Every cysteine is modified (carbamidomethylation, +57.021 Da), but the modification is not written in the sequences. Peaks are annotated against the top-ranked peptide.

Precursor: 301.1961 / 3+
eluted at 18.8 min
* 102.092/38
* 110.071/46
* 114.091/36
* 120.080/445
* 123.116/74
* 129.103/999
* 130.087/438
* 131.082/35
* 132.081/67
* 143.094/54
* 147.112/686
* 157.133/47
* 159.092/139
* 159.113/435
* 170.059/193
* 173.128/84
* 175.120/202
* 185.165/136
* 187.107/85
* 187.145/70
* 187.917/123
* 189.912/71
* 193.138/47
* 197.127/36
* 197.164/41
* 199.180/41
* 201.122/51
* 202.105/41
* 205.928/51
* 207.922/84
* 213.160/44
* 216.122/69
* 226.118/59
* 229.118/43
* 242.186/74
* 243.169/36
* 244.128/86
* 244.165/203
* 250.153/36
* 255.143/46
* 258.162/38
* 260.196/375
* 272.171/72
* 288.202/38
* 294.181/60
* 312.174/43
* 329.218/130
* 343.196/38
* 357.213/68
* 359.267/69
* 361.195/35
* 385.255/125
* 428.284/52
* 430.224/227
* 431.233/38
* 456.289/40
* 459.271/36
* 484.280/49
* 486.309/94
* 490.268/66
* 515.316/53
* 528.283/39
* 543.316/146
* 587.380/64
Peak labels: 129.103: y1-H2O, 147.112: y1, 130.087: y1-NH3, 159.113: a2, 260.196: y2, 430.224: b4, 543.316: b5, 187.107: b2, 242.186: y2-H2O, 359.267: y3, 357.213: internal-KDI, 587.380: y5, 515.316: a5, 343.196: internal-VKD, 243.169: y2-NH3
Putative IDs:
* SVKDIVLK	very strong, 99%
Modified residues: none
Error: +2.3 ppm
Matched intensity: 50%
Bonds covered: 6 of 7
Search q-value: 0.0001

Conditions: Sample species: Arabidopsis thaliana. Sample details: strain: Col-0; material: seedling nuclei; time: 15-day-old seedlings; medium: MS medium with 1% sucrose; extract: nuclear protein extract. Protein cleavage by trypsin. Instrument for these spectra: Q Exactive Plus.